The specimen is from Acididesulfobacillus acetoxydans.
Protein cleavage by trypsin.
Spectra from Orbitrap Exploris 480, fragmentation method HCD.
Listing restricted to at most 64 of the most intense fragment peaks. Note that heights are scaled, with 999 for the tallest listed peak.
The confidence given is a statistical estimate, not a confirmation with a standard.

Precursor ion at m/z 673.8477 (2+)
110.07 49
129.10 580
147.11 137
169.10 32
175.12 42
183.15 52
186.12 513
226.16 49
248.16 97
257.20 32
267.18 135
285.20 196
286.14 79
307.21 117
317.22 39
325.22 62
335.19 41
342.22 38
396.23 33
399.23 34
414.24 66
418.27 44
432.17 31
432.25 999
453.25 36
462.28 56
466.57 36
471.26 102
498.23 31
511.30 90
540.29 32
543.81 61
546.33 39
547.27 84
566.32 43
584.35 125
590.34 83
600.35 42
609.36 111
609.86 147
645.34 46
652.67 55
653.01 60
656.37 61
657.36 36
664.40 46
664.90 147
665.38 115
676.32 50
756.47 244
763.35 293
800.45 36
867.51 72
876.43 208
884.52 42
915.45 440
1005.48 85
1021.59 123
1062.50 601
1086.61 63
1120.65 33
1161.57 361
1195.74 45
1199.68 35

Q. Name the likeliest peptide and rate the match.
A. GKVGEISEDPSTK
Conf.: confident

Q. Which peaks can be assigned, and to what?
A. 129.10 is y1-H2O+, 147.11 is y1+, 169.10 is b2-NH3+, 186.12 is b2+, 248.16 is y2+, 257.20 is a3+, 267.18 is b3-H2O+, 285.20 is b3+, 286.14 is int VGE, 335.19 is y3+, 342.22 is b4+, 399.23 is int VGEI, 414.24 is y4-H2O+, 432.25 is y4+, 453.25 is b5-H2O+, 471.26 is b5+, 547.27 is y5+, 584.35 is b6+, 645.34 is y12++, 676.32 is y6+, 763.35 is y7+, 876.43 is y8+, 915.45 is b9+, 1005.48 is y9+, 1062.50 is y10+, 1161.57 is y11+

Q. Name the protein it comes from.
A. CoB--CoM heterodisulfide reductase iron-sulfur subunit A 2 (DEACI_0456, A0A8S0XUX4), residues 312 to 324.